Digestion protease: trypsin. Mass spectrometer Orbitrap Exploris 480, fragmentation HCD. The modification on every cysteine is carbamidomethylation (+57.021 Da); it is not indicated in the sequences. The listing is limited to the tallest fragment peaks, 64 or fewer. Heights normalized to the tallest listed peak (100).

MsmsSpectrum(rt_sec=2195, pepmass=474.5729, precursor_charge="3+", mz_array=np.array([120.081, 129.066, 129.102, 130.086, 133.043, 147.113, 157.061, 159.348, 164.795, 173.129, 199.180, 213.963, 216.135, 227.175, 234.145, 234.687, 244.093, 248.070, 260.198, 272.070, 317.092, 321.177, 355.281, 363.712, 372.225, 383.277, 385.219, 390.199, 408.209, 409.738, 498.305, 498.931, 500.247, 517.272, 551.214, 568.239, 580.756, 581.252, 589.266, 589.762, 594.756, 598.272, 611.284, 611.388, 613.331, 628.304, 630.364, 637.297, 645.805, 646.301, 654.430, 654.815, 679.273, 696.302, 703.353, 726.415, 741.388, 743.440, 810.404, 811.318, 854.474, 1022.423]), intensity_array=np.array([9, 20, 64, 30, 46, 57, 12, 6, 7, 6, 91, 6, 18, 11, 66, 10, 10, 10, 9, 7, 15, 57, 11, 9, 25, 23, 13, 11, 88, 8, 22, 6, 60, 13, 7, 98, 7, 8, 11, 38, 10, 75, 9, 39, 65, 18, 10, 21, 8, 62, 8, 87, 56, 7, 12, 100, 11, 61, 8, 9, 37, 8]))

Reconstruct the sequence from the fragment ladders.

The neutral mass is 1420.697 Da for the 3+ precursor at m/z 474.5729.

y ions read from the C-terminal end; the starting point is water plus a proton (19.018):
y1 147.113: +128.095 = K
y2 234.145: +87.032 = S
y3 321.177: +87.032 = S
y4 408.209: +87.032 = S
y5 568.239: +160.030 = C(+57.02)
y6 696.302: +128.063 = Q
y7 811.318: +115.016 = D
Last y -> MH+ (whole peptide): 610.39 = unidentified residues

For the b series, read from the N-terminus and start from a proton (1.007):
b2 227.175: +226.168 = a mass that would fit L/I + L/I
b3 383.277: +156.102 = R
b5 611.388: +228.111 = possibly D + L/I, or E + V, or M + P (order not shown)
b6 726.415: +115.027 = D
b7 854.474: +128.059 = Q

Together the steps give [226.168]R[228.111]DQCSSSK, with each open stretch written as its mass.

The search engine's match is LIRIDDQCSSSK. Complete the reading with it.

226.168 Da is LI, whose residues add up to 226.168.
228.111 Da is ID, whose residues add up to 228.111.
Its calculated mass is 1420.698 Da, and the precursor gives 1420.697.

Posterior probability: 0.99
Ions assigned: 147.113 y1, 234.145 y2, 321.177 y3, 408.209 y4, 568.239 y5, 696.302 y6, 811.318 y7, 598.272 y10++, 654.815 y11++, 227.175 b2, 383.277 b3, 611.388 b5, 726.415 b6, 363.712 b6++, 854.474 b7, 129.102 y1-H2O, 130.086 y1-NH3, 216.135 y2-H2O, 390.199 y4-H2O, 551.214 y5-NH3, 679.273 y6-NH3, 589.266 y10-H2O++, 589.762 y10-NH3++, 645.805 y11-H2O++, 646.301 y11-NH3++, 199.180 a2, 355.281 a3, 244.093 int(DQ), 248.070 int(CS), 385.219 int(RID), 498.305 int(IRID), 500.247 int(RIDD), 133.043 immonium C(cam)